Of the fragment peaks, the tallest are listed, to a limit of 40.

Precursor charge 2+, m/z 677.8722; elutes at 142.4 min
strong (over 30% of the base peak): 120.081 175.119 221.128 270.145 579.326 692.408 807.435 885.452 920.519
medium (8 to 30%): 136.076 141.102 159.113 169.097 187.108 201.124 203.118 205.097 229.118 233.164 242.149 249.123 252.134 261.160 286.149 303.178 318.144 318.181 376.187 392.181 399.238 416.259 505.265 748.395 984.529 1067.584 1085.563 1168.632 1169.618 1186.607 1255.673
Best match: VSTFLDIYIQR
Match probability: 99%
Modifications: none; Share of listed intensity explained: 82%; Cleavages seen: 10 of 10; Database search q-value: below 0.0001; Source protein: Formate acetyltransferase (pflB, B4EV98)
Ions assigned: 120.08 is immonium F, 136.08 is immonium Y, 159.11 is a2, 169.10 is b2-H2O, 175.12 is y1, 187.11 is b2, 201.12 is internal-LD-CO, 221.13 is internal-TF-CO, 229.12 is internal-LD, 233.16 is internal-FL-CO, 242.15 is internal-IQ, 249.12 is internal-TF, 261.16 is internal-FL, 270.15 is b3-H2O, 286.15 is y2-NH3, 303.18 is y2, 376.19 is internal-FLD, 392.18 is internal-DIY, 399.24 is y3-NH3, 416.26 is y3, 505.27 is internal-LDIY, 579.33 is y4, 692.41 is y5, 807.44 is y6, 920.52 is y7, 1067.58 is y8, 1168.63 is y9, 1255.67 is y10
Probably co-isolated: FGIVEGLMTTVHATTATQR/3 at m/z 678.35, with 205.10 is b2, 318.18 is b3, 748.40 is y7, 885.45 is y8, 1085.56 is y10

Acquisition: The study's record names Candida albicans and Proteus mirabilis HI4320. The sample: strain: HI4320; medium: KBM cell culture medium; treatment: none (unconditioned medium); time: 5 h. The digesting enzyme was trypsin. Measurements were performed with Q Exactive HF as the instrument.